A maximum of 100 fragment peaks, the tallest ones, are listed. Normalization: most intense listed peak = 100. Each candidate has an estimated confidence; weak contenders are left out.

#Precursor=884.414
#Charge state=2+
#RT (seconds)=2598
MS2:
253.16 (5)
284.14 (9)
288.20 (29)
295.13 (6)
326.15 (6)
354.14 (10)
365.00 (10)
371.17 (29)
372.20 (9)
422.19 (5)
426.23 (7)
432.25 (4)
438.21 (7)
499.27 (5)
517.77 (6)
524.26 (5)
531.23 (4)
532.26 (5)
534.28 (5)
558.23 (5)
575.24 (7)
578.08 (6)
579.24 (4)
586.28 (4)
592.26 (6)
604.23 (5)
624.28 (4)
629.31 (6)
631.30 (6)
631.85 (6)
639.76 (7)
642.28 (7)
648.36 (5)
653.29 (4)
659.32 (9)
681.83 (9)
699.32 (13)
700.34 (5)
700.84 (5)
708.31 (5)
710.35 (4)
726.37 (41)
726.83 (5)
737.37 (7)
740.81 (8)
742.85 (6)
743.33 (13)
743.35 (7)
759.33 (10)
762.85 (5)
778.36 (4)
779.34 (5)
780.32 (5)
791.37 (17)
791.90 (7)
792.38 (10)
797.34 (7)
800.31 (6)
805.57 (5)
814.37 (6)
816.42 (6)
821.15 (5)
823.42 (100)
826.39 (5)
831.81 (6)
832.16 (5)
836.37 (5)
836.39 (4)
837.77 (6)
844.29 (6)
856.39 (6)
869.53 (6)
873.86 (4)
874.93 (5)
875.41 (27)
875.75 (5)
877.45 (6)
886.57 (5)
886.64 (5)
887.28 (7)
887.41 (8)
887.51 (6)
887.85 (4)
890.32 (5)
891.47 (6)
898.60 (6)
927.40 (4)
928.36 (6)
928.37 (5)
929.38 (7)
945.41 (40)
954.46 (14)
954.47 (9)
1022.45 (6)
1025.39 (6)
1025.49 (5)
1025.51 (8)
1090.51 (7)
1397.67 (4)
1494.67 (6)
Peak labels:
288.20: y2 +LR
532.26: y4 +ED
629.31: y5 +P
726.37: y6 +P
823.42: y7 +P
954.47: y8 +M
1025.51: y9 +A
1397.67: y13
742.85: y14++ +S
791.37: y15++ +P
284.14: b2 +WP
371.17: b3 +S
642.28: b6 +PSS
743.33: b7 +T
814.37: b8 +A
945.41: b9 +M
624.28: b6-H2O
927.40: b9-H2O
875.41: precursor-H2O++
743.35: y14++ 13C
Leading candidate: WPSPSSTAMPPPEDLR
How sure: almost certain, 99%
PTMs: none
Monoisotopic mass: 1766.8298 Da
Intensity explained: 43%
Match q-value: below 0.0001
Order taken from the database: P4-S6, E13-D14, L15-R16

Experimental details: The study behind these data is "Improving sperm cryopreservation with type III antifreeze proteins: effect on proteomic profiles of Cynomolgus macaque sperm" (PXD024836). Sample details: organism: Macaca fascicularis; material: sperm. The enzyme used for digestion was trypsin. Note that the instrument was timsTOF Pro.